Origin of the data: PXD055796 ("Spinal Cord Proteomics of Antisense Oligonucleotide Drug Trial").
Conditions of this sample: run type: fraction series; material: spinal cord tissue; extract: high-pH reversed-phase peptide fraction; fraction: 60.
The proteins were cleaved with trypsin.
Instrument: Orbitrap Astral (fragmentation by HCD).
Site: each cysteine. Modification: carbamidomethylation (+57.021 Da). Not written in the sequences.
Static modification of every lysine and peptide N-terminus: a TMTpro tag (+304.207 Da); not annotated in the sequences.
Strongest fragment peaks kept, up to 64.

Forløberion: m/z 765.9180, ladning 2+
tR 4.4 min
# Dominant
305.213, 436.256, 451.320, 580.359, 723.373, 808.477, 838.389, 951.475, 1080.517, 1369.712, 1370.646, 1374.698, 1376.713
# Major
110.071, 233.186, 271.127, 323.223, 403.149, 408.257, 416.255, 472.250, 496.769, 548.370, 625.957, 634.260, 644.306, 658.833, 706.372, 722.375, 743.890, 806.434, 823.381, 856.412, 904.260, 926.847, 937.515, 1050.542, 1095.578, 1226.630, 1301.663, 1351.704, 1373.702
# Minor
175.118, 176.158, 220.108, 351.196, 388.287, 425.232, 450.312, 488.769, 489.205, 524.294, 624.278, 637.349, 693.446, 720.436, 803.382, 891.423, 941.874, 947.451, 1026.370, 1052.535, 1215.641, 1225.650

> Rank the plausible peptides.
MSAEDIEK
Posterior probability: 99%
Next best: none

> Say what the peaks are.
- 451.32: y1
- 580.36: y2
- 693.45: y3
- 808.48: y4
- 937.52: y5
- 1095.58: y7
- 436.26: b1
- 723.37: b4
- 838.39: b5
- 951.48: b6
- 1080.52: b7
- 408.26: a1
- 305.21: tag ion